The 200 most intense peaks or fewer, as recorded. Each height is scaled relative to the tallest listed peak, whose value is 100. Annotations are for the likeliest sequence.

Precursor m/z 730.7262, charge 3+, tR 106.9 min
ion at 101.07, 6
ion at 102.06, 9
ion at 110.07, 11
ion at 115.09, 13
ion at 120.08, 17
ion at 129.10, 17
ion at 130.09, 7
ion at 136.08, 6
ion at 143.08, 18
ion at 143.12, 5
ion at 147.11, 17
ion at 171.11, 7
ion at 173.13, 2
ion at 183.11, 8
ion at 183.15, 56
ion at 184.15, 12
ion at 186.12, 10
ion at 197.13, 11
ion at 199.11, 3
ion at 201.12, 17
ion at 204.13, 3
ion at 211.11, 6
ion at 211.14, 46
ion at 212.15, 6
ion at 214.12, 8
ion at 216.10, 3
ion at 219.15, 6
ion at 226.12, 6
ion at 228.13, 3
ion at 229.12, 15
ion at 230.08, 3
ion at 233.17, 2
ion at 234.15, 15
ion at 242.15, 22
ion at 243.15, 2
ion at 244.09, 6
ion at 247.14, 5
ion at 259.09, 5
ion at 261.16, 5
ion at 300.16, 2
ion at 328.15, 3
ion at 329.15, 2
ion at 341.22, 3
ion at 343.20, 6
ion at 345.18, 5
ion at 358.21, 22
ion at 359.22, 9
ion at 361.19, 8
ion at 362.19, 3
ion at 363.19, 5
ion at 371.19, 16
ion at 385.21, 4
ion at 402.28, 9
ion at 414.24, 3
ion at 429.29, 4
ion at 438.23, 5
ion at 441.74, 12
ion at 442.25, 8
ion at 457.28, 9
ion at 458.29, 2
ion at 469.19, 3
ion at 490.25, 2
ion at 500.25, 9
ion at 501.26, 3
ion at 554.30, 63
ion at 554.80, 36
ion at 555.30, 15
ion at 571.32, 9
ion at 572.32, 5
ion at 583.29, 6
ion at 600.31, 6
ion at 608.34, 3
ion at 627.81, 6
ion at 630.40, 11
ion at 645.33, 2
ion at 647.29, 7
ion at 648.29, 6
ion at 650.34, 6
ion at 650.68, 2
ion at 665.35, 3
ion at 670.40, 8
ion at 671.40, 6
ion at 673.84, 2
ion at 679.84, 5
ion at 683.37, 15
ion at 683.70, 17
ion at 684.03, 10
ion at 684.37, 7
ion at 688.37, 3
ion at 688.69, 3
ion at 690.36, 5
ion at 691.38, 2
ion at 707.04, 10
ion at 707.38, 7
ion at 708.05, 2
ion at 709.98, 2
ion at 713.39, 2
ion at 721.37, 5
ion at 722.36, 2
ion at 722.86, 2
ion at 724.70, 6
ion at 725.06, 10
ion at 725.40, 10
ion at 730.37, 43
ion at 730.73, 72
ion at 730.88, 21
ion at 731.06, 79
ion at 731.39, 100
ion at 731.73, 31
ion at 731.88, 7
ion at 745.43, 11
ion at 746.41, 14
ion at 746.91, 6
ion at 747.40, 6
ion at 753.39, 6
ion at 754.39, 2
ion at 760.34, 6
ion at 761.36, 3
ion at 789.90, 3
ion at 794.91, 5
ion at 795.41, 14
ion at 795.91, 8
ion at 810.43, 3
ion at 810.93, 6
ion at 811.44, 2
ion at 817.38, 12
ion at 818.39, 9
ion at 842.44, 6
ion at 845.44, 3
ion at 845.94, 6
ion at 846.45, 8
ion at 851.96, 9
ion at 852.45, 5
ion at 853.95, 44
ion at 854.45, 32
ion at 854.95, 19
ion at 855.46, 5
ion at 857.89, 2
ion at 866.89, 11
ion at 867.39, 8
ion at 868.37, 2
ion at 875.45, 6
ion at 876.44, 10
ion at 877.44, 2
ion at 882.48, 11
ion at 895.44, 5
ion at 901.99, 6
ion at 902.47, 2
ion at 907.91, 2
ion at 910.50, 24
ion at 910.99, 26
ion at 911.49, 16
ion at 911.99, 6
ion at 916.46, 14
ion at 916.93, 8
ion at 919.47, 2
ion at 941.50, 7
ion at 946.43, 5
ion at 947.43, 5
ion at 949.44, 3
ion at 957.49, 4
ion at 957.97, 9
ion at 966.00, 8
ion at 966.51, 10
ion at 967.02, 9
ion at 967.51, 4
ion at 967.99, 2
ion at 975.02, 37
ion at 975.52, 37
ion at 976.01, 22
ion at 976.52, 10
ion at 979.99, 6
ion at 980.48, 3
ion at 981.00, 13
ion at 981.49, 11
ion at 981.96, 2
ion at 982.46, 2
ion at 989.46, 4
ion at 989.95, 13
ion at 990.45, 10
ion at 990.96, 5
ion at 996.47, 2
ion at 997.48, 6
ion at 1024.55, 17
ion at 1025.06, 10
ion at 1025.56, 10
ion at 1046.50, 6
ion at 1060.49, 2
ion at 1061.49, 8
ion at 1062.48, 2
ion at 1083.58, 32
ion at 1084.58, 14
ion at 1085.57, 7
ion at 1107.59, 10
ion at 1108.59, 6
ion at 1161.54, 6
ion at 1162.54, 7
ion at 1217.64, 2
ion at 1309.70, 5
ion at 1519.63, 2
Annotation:
- y1 +K, 147.11
- y3 +RV, 402.28
- y5 +LD, 630.40
- y6 +D, 745.43
- y7 +H, 882.48
- y7++, 441.74
- y9 +PQ, 1107.59
- y9++, 554.30
- y12++ +LRD, 746.41
- y13++ +Q, 810.43
- y14++ +S, 853.95
- y15++ +L, 910.50
- y16++ +E, 975.02
- y16+++, 650.34
- y17++ +V, 1024.55
- y17+++, 683.37
- y18+++ +A, 707.04
- b2 +AA, 143.08
- b3 +V, 242.15
- b4 +E, 371.19
- b10, 1083.58
- y1-H2O, 129.10
- y1-NH3, 130.09
- y14-NH3++, 845.44
- y15-NH3++, 901.99
- y16-H2O++, 966.00
- y16-NH3++, 966.51
- a2, 115.09
- a4, 343.20
- precursor-NH3+++, 725.06
- precursor+++, 730.73
- int. AVE, 300.16
- int. DLDR, 500.25
- imm Q, 101.07
- imm E, 102.06
- imm H, 110.07
- b3 isotope, 243.15
- y7++ isotope, 442.25
- y9++ isotope, 554.80
- y9++ 2nd isotope, 555.30
- y16+++ isotope, 650.68
- y17+++ isotope, 683.70
- y17+++ 2nd isotope, 684.03
- y17+++ 3rd isotope, 684.37
- y18+++ isotope, 707.38
- precursor-NH3+++ isotope, 725.40
- precursor+++ isotope, 731.06
- precursor+++ 2nd isotope, 731.39
- precursor+++ 3rd isotope, 731.73
- y12++ isotope, 746.91
- y12++ 2nd isotope, 747.40
- y14++ isotope, 854.45
- y14++ 2nd isotope, 854.95
- y14++ 3rd isotope, 855.46
- y15++ isotope, 910.99
- y15++ 2nd isotope, 911.49
- y15++ 3rd isotope, 911.99
- y16-NH3++ isotope, 967.02
- y16-NH3++ 2nd isotope, 967.51
- y16++ isotope, 975.52
- y16++ 2nd isotope, 976.01
- y17++ isotope, 1025.06
- y17++ 2nd isotope, 1025.56
- b10 isotope, 1084.58
- b10 2nd isotope, 1085.57
- y9 isotope, 1108.59
Candidate: AAVELSQLRDPQHDLDRVK
Estimated probability: 99%
Could also be: none in contention
Error: +0.7 ppm; Cleavages seen: 13 of 18; Order not fixed by the main ion series: L8-D10, P11-Q12, L15-D16, R17-V18

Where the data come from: Organism(s): Homo sapiens. Experimental condition: method: Q Exactive, LC-MS/MS. Fragmentation = HCD.